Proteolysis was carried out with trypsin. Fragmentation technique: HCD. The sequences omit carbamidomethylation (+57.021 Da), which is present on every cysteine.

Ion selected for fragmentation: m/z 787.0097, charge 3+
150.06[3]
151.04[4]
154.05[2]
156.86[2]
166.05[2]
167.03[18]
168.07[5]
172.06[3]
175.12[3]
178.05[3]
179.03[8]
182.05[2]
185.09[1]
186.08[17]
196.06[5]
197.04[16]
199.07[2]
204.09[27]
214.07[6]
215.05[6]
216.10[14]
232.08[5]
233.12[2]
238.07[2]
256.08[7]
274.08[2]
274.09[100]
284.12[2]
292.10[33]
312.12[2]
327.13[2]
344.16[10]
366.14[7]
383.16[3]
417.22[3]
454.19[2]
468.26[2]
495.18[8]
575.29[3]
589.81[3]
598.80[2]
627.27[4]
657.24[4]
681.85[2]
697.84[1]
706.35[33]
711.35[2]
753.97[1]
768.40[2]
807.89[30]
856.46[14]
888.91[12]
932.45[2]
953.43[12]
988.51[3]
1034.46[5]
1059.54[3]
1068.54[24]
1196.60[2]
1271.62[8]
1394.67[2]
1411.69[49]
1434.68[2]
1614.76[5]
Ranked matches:
  SQQPDAPLGTGANR and O-linked sugar of composition HexNAc1Hex1NeuAc2 (+947.323 Da), position not fixed by the fragments, probability 0.90
Observed mass: 2358.007 Da
Peak annotations: 175.12 y1 +R, 417.22 y4 +GAN, 575.29 y6 +GT, 856.46 y9 +APL, 1068.54 y11 +PD, 1196.60 y12 +Q, 598.80 y12++, 216.10 b2 +SQ, 344.16 b3 +Q, 627.27 b6 +PDA, 768.40 y8-NH3, 199.07 b2-NH3, 327.13 b3-NH3, 168.07 ox HexNAc-2H2O, 186.08 ox HexNAc-H2O, 204.09 ox HexNAc, 274.09 ox NeuAc-H2O, 292.10 ox NeuAc, 366.14 ox HexHexNAc, 657.24 ox HexHexNAcNeuAc, 706.35 Y0++, 807.89 Y1++, 1411.69 Y0, 1614.76 Y1, 284.12 PDA internal